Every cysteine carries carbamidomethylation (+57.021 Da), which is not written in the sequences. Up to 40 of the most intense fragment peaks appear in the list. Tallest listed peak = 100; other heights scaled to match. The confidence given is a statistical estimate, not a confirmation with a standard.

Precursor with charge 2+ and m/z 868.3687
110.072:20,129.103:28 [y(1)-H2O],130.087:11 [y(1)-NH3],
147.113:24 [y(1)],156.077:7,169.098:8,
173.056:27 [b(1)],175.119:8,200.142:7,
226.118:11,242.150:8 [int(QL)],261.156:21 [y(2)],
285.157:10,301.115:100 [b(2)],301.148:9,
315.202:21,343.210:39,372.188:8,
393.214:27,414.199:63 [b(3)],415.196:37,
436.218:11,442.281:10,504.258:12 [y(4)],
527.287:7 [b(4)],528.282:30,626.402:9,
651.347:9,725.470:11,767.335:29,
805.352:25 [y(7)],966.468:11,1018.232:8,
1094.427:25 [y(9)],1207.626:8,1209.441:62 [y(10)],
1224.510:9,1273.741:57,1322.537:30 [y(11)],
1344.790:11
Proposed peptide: [+43.0058]-EQLLDCEGEDGWNK
Estimated probability: 99%
Modified residues: carbamylation on the N-terminus | Elemental formula: C71H106N20O29S | Monoisotopic mass: 1734.7155 Da | Precursor mass error: +4.2 ppm | Matched intensity: 51% | Bond coverage: 9 of 13

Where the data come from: Origin (species): Homo sapiens. The sample: strain: HEK293T; material: cells; method: Q Exactive, data-dependent MS/MS. The digestion used trypsin. The technique used to fragment the peptides was HCD.